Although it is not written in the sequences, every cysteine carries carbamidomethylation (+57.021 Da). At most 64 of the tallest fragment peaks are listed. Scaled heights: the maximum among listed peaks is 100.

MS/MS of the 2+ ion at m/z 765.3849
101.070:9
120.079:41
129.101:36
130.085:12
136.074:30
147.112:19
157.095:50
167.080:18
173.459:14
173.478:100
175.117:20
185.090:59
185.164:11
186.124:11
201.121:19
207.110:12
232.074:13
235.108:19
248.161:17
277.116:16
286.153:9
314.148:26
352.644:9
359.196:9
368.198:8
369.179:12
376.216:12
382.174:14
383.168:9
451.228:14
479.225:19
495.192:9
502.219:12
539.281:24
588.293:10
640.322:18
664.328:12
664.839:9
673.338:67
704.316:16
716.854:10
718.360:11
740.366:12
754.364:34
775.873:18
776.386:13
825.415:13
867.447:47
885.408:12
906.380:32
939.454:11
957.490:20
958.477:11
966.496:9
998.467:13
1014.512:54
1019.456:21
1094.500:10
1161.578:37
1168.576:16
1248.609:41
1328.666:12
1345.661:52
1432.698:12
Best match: PSPSFFLNTYQTK (confidence 99%)
Modifications: none | Formula: C72H104N16O21 | Precursor mass error: -0.6 ppm | Protein's organism: Labeo rohita | Neutral mass: 1528.755 Da
Assignments: immonium Q at 101.070, immonium F at 120.079, y1-H2O at 129.101, y1-NH3 at 130.085, immonium Y at 136.074, y1 at 147.112, a2 at 157.095, b2-H2O at 167.080, b2 at 185.090, y2 at 248.161, y3-NH3 at 359.196, b4 at 369.179, y3 at 376.216, internal SFF at 382.174, internal PSFF at 479.225, y4 at 539.281, y5 at 640.322, y11-H2O++ at 664.328, y11++ at 673.338, y12++ at 716.854, y6 at 754.364, b7 at 776.386, y7 at 867.447, y8 at 1014.512, y9 at 1161.578, y10 at 1248.609, y11 at 1345.661, y12 at 1432.698

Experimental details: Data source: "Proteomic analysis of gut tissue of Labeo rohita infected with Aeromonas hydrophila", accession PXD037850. Biological source: Labeo rohita. Recorded for this sample: material: intestine tissue; treatment: vehicle (PBS injection); time: 48 hours post infection. Digestion enzyme: trypsin. Fragment spectra were generated by HCD and measured on Orbitrap Fusion.